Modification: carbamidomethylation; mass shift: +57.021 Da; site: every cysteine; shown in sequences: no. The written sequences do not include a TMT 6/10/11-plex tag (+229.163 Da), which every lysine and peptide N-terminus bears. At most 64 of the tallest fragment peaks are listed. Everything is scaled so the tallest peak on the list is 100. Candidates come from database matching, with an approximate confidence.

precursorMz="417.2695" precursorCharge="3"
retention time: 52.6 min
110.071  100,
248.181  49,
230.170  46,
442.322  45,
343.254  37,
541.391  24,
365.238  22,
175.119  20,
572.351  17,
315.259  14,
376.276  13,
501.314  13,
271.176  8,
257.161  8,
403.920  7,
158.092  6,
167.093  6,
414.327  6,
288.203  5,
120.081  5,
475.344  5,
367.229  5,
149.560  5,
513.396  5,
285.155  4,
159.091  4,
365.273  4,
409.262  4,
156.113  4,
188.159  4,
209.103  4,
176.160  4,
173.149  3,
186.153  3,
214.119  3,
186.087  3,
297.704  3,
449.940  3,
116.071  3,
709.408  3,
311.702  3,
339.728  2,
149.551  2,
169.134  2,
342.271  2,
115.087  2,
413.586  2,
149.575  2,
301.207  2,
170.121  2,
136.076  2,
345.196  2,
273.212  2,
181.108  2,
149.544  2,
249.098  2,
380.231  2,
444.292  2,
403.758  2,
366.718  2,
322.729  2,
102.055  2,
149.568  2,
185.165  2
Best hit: IVVHAGGVIR (99%)
PTMs: only the fixed ones; Molecular formula: C54[13C]4H101N16[15N]O13; Calculated monoisotopic mass: 1248.7869 Da; Error: -0.2 ppm; Explained intensity: 65%; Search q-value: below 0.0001; Measured neutral mass: 1248.787 Da
Peaks accounted for: 175.119 [y1], 288.203 [y2], 444.292 [y4], 501.314 [y5], 572.351 [y6], 709.408 [y7], 343.254 [b1], 442.322 [b2], 541.391 [b3], 339.728 [b4^2], 403.758 [b6^2], 158.092 [y1-NH3], 271.176 [y2-NH3], 315.259 [a1], 414.327 [a2], 513.396 [a3], 181.108 [int. HA-CO], 186.087 [int. AGG], 209.103 [int. HA], 214.119 [int. GGV], 285.155 [int. AGGV], 110.071 [immonium H], 230.170 [whole tag]

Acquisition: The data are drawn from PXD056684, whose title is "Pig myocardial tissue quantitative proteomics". Sample species: Sus scrofa domesticus. Experimental condition: strain: Large White; material: myocardial tissue. The enzyme used for digestion was trypsin. For these measurements the instrument was Orbitrap Fusion and fragmentation was done by HCD.